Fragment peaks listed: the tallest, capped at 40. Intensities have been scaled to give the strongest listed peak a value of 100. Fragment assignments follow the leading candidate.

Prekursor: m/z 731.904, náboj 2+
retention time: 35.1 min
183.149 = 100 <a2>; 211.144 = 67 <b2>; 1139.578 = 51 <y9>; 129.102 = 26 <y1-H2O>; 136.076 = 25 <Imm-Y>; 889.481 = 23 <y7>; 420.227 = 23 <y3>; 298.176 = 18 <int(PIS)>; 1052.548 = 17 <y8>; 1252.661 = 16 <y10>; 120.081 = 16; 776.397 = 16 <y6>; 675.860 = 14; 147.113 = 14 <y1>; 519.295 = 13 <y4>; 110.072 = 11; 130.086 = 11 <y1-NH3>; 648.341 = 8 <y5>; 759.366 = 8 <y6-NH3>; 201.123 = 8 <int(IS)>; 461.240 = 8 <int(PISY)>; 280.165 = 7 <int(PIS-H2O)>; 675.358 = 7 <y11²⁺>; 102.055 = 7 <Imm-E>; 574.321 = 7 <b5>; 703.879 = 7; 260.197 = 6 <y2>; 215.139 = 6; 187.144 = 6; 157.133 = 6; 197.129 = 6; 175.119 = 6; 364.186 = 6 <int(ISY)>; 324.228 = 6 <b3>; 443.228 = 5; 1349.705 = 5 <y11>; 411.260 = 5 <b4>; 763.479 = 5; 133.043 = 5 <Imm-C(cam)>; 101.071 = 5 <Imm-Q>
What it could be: {"IPISYIQEVC[Carbamidomethyl]LK": 0.99}
Chemical formula: C67H111N15O19S; Source protein: AAA domain-containing protein (Cthe_0626, A3DD32); Location: 117-128; Protein's organism: Acetivibrio thermocellus; Observed mass: 1461.793 Da; Stretches of unproven order: none

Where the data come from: Experimental condition: organism: SEM1b microbial consortium (Ruminiclostridium thermocellum, Coprothermobacter proteolyticus, Methanothermobacter thermautotrophicus and others); material: cells from culture; medium: spruce cellulose medium; time: 13 h. Digestion of the proteins employed trypsin. Fragmentation was carried out by HCD, with Q Exactive as the instrument.